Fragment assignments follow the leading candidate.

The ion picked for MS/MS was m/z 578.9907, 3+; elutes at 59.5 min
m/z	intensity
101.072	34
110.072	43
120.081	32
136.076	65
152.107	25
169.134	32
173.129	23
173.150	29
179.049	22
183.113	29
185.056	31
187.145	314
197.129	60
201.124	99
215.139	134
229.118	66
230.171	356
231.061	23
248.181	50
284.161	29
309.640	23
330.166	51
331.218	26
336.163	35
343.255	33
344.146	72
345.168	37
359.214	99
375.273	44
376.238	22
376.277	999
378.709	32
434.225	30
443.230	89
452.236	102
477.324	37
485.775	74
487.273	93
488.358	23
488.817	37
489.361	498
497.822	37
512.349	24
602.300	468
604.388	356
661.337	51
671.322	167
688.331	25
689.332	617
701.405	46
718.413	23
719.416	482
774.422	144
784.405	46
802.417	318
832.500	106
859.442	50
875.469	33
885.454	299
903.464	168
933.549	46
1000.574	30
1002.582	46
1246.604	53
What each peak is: 376.277 = y1, 489.361 = y2, 604.388 = y3, 719.416 = y4, 832.500 = y5, 933.549 = y6, 359.214 = b1, 487.273 = b2, 602.300 = b3, 689.332 = b4, 802.417 = b5, 903.464 = b6, 1246.604 = b9, 701.405 = y4-H2O, 671.322 = b4-H2O, 784.405 = b5-H2O, 885.454 = b6-H2O, 331.218 = a1, 661.337 = a4, 774.422 = a5, 875.469 = a6, 173.129 = internal SL-CO, 183.113 = internal SL-H2O, 187.145 = internal LT-CO, 197.129 = internal LT-H2O, 201.124 = internal SL, 215.139 = internal LT, 229.118 = internal LD, 231.061 = internal DD, 330.166 = internal TLD, 344.146 = internal LDD, 101.072 = imm(Q), 230.171 = tag ion
Match: [TMT6plex]-EQDSLTLDDIK[TMT6plex] [very high, 99%]
Mods: a TMT 6/10/11-plex tag on the N-terminus and a TMT 6/10/11-plex tag on K11 | Elemental formula: C69[13C]8H129N15[15N]2O27 | Intensity explained: 84% | Bonds covered: 10 of 10 | Protein match: 26S proteasome non-ATPase regulatory subunit 3 (PSMD3, A0A669CLA5) | Residues: 53-63 | Neutral mass: 1733.950 Da | Residues whose order the peaks leave open: none

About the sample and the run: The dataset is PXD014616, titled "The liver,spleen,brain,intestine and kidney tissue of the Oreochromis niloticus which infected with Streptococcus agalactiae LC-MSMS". Source species: Oreochromis niloticus niloticus. Recorded for this sample: fraction: 5. Protease for the digest: trypsin. MS instrument: Q Exactive | fragmentation: HCD.